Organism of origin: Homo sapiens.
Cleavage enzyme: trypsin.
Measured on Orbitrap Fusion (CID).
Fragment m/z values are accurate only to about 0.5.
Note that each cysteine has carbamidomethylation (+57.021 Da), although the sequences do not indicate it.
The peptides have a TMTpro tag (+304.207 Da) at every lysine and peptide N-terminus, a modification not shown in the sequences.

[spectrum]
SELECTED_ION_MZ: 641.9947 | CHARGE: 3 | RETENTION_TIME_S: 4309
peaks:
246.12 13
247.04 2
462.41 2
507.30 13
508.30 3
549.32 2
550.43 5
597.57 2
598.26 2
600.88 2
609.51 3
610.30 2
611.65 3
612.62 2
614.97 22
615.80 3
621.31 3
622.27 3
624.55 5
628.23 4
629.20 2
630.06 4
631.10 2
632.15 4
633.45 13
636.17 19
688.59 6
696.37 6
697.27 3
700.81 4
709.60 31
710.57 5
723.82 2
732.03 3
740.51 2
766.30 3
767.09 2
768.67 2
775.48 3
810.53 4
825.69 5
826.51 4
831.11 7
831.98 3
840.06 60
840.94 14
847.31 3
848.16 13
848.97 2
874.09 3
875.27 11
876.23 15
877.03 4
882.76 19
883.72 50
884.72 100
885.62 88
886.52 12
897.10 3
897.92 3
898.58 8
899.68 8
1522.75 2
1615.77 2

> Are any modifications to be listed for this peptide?
The answer is no.

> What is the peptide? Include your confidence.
{"SDCKEFSSEAR": "firm"}

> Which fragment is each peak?
246.12 (y2); 507.30 (b2); 508.30 (b2 isotope); 549.32 (y5); 550.43 (b4++); 614.97 (b5++); 636.17 (prec-H2O+++); 688.59 (b6++); 696.37 (y6); 697.27 (y6 isotope); 709.60 (y9++); 732.03 (b7++); 775.48 (b8++); 831.11 (b9-H2O++); 840.06 (b9++); 875.27 (b10++)